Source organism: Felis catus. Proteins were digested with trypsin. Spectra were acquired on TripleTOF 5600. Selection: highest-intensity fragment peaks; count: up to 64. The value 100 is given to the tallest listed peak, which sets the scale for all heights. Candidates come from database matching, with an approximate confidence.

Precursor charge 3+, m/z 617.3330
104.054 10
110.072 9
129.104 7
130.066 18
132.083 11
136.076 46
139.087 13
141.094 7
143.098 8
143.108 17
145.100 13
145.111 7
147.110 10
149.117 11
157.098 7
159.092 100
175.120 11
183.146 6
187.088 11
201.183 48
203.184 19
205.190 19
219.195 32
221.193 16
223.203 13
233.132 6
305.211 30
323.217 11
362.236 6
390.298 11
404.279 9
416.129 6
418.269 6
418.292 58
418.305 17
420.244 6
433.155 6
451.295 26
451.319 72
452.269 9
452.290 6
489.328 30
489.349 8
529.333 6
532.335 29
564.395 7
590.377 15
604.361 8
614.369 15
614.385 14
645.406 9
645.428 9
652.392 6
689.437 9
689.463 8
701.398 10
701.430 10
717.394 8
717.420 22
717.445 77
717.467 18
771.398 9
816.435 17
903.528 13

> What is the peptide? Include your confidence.
- [iTRAQ8plex]-LAEVWMDSYK[iTRAQ8plex] (secure)

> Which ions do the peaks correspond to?
159.092 immonium W
717.445 b4
451.319 y1
418.292 b1
136.076 immonium Y
305.211 tag ion
489.328 b2
816.435 y4
590.377 a3
614.385 y2
903.528 b5
390.298 a1
104.054 immonium M
433.155 int. WMD